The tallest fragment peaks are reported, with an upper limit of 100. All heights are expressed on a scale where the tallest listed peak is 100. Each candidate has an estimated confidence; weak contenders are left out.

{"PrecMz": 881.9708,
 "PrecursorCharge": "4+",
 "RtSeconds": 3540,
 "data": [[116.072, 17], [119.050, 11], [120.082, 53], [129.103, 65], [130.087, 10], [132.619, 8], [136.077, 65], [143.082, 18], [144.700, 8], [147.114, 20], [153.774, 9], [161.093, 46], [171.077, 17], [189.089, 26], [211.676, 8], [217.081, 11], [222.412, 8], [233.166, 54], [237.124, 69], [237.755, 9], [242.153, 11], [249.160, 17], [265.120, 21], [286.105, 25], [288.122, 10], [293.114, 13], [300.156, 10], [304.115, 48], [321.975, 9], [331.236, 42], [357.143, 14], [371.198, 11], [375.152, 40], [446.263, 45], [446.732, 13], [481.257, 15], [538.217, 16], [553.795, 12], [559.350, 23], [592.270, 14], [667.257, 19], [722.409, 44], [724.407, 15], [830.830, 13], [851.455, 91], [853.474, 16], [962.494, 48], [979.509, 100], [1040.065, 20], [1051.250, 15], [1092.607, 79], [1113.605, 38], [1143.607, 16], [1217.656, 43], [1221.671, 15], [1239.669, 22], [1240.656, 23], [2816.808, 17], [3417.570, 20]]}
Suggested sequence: STDAYELKIANKLFGEKTYLFLQEYLDAIK
Posterior probability: 99%
Elemental formula: C165H254N36O49 | Precursor error: +1.4 ppm | Protein: Serpin B3 (SERPINB3, P29508) | Residues: 95-124 | Protein's organism: Homo sapiens | Precursor neutral mass: 3523.854 Da
Peak labels: 120.082: imm F; 129.103: y1-H2O; 130.087: y1-NH3; 136.077: imm Y; 147.114: y1; 161.093: a2; 171.077: b2-H2O; 189.089: b2; 217.081: internal-TD; 237.124: internal-TY-CO; 242.153: internal-LQ; 265.120: internal-TY; 286.105: b3-H2O; 288.122: internal-TDA; 293.114: internal-YE; 300.156: internal-LDA; 304.115: b3; 331.236: y3; 357.143: b4-H2O; 375.152: b4; 446.263: y4; 481.257: y8-H2O^2; 538.217: b5; 559.350: y5; 667.257: b6; 722.409: y6; 724.407: b13^2; 851.455: y7; 962.494: y8-NH3; 979.509: y8; 1092.607: y9; 1143.607: b20^2; 1221.671: y10-H2O; 1239.669: y10

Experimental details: The biological source of the sample is Homo sapiens. Digestion: trypsin. MS2 fragmentation method: HCD.